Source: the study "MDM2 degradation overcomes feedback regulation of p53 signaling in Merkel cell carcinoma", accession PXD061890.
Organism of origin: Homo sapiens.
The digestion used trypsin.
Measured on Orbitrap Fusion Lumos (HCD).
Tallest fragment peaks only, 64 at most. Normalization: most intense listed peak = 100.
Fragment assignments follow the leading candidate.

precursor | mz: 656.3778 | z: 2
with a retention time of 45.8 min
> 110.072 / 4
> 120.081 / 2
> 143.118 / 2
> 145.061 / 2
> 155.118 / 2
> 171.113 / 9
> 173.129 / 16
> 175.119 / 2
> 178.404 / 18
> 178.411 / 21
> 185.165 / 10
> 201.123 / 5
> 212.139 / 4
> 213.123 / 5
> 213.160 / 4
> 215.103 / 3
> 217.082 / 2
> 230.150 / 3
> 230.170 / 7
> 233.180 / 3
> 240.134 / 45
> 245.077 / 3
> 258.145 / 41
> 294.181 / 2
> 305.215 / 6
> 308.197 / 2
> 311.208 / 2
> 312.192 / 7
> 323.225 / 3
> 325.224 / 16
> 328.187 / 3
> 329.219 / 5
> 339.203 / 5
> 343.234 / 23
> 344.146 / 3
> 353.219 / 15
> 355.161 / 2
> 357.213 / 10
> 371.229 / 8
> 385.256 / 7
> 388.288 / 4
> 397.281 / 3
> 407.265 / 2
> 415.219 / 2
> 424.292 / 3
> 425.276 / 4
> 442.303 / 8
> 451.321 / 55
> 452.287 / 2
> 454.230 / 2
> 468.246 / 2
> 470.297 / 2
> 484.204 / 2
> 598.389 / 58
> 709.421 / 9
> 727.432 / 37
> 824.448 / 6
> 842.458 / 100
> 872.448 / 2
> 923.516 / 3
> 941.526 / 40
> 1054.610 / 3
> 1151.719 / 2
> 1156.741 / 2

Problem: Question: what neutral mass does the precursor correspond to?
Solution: 1310.741 Da, found by subtracting 1.00728 from the m/z and multiplying the difference by 2.

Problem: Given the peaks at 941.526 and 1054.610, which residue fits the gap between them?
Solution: With a residue mass of 113.084, leucine or isoleucine (L/I) matches the gap of 113.084.

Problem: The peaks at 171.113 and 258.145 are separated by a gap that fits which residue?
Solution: The residue mass of serine (S) is 87.032, which matches the gap of 87.032.

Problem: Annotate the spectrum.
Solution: y1 +K(tmtpro) at 451.321 | y2 +F at 598.389 | y3 +E at 727.432 | y4 +D at 842.458 | y5 +V at 941.526 | y6 +L at 1054.610 | b2 +LG at 171.113 | b3 +S at 258.145 | b4 +L at 371.229 | b5 +V at 470.297 | y3-18 at 709.421 | y4-18 at 824.448 | y5-18 at 923.516 | b3-18 at 240.134 | b4-18 at 353.219 | b5-18 at 452.287 | a2 at 143.118 | a3 at 230.150 | a4 at 343.234 | a5 at 442.303 | internal GS at 145.061 | internal SL-28 at 173.129 | internal LV-28 at 185.165 | internal SL at 201.123 | internal LV at 213.160 | internal VD at 215.103 | internal DE-28 at 217.082 | internal DE at 245.077 | internal LVD at 328.187 | internal VDE at 344.146 | internal GSLV at 357.213 | internal SLVD at 415.219 | imm F at 120.081 | tag ion at 305.215

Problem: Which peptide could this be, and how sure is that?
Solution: LGSLVDEFK(tmtpro) 99%

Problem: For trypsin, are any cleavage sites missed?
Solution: It has none.

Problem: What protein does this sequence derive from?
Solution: X-ray repair cross-complementing protein 6 (XRCC6, P12956), residues 518 to 526.